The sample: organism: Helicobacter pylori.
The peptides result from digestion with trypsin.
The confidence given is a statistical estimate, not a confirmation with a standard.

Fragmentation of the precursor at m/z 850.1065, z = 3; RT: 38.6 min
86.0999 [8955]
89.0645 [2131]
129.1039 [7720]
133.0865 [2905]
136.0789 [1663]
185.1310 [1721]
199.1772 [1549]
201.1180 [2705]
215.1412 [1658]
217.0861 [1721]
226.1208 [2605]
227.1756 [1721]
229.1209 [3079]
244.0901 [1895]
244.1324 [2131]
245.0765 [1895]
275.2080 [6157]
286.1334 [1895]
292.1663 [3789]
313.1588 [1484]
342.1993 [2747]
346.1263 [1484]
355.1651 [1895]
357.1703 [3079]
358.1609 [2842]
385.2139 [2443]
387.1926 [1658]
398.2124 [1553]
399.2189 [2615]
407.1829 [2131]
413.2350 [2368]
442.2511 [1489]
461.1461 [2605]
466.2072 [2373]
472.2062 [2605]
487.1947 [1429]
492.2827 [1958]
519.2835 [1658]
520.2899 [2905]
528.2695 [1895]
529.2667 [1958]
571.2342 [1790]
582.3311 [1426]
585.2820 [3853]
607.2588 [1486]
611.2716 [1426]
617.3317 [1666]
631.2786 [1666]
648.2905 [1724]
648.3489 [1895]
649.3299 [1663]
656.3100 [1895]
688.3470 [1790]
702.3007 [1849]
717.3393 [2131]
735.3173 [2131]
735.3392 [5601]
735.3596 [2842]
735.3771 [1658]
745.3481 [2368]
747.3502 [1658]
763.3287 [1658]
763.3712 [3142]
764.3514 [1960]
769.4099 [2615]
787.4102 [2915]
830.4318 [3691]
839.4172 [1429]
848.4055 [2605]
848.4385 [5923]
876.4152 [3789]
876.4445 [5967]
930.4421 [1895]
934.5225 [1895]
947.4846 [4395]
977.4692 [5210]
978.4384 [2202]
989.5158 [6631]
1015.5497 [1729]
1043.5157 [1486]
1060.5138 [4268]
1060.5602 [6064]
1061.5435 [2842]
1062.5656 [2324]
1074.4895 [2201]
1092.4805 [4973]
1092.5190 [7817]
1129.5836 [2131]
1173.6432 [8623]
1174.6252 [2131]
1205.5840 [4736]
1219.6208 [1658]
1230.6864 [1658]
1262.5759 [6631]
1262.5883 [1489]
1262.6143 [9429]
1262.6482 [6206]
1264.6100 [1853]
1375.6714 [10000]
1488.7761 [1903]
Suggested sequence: YKDLQDIIAILGLDELSEEDKK
Conf.: confident
Modifications: none; Precursor error: -13.4 ppm; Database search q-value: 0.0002; From protein: ATP synthase subunit beta (atpD, P55988); Species: Helicobacter pylori; Residues whose order the peaks leave open: Y1-K2, D3-D6, S17-E18, E19-D20
Assignments: {"275.2080": "y2+", "519.2835": "y4+", "735.3596": "y6+", "848.4385": "y7+", "977.4692": "y8+", "1092.5190": "y9+", "1205.5840": "y10+", "1262.6143": "y11+", "1375.6714": "y12+", "688.3470": "y12++", "1488.7761": "y13+", "292.1663": "b2+", "763.3712": "b6+", "876.4445": "b7+", "989.5158": "b8+", "1060.5602": "b9+", "1173.6432": "b10+", "1015.5497": "b18++", "129.1039": "y1-H2O+", "717.3393": "y6-H2O+", "830.4318": "y7-H2O+", "1074.4895": "y9-H2O+", "1062.5656": "y19-H2O++", "745.3481": "b6-H2O+", "342.1993": "internal DII", "346.1263": "internal SEE", "358.1609": "internal LDE", "472.2062": "internal DLQD"}